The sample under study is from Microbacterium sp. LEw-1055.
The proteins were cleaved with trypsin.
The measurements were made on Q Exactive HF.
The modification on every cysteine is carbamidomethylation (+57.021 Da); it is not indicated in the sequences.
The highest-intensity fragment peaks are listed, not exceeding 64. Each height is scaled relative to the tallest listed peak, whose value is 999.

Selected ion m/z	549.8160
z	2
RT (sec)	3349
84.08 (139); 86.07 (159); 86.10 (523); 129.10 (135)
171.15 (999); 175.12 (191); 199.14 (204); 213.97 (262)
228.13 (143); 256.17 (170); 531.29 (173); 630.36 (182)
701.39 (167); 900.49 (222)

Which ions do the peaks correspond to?
* 86.10 = immonium L/I
* 171.15 = a2
* 175.12 = y1
* 199.14 = b2
* 228.13 = int VGA
* 256.17 = b3
* 531.29 = y5
* 630.36 = y6
* 701.39 = y7
* 900.49 = y10

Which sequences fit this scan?
1. VVGAAAVGDLAR, secure

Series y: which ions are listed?
y1, y5, y6, y7 and y10.

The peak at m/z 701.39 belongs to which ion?
m/z 701.39 is y7: the last 7 residues (AVGDLAR), charge 1+.